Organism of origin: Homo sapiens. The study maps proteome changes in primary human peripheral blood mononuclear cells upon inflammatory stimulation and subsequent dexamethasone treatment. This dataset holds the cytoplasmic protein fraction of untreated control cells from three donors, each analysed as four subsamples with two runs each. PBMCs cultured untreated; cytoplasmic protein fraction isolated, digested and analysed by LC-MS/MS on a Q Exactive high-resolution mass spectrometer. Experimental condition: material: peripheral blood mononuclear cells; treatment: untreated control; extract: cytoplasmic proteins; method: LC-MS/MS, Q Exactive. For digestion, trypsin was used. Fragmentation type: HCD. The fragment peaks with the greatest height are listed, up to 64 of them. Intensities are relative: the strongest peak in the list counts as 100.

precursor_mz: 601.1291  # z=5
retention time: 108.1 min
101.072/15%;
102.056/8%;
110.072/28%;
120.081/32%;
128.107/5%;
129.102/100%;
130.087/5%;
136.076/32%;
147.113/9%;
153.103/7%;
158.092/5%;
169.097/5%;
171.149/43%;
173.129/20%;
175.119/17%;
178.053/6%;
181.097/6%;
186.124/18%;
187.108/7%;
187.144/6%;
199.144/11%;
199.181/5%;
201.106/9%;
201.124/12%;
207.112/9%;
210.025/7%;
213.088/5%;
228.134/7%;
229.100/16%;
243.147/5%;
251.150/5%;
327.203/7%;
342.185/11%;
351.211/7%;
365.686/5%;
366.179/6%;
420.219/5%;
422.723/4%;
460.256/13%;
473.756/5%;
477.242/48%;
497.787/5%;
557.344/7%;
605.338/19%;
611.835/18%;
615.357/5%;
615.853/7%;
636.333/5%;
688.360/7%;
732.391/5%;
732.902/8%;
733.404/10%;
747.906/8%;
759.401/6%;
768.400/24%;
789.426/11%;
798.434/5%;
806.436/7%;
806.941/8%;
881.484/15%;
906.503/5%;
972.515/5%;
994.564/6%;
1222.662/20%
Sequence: VVQGKEPAHLMSLFGGKPMIIYKGGTSR (prob. 99%)
Precursor error: +1.7 ppm | Explained intensity: 64% | Source protein: Gelsolin (GSN, P06396) | Protein's organism: Homo sapiens
Fragment annotation: 101.072 [imm Q] | 102.056 [imm E] | 110.072 [imm H] | 120.081 [imm F] | 136.076 [imm Y] | 158.092 [y1-17] | 169.097 [int(PA)] | 171.149 [a2] | 173.129 [int(SL-28)] | 175.119 [y1] | 186.124 [int(GK)] | 199.144 [b2] | 201.106 [int(PM-28)] | 201.124 [int(SL)] | 228.134 [int(VQ)] | 229.100 [int(PM)] | 243.147 [int(GGK)] | 251.150 [int(HL)] | 327.203 [b3] | 342.185 [int(PMI)] | 420.219 [y4] | 473.756 [b9^2] | 477.242 [y5] | 497.787 [y9^2] | 605.338 [y6] | 611.835 [y11^2] | 732.902 [y14^2] | 733.404 [y14^2 iso1] | 768.400 [y7] | 806.436 [y15^2] | 806.941 [y15^2 iso1] | 881.484 [y8] | 906.503 [y17^2] | 994.564 [y9] | 1222.662 [y11]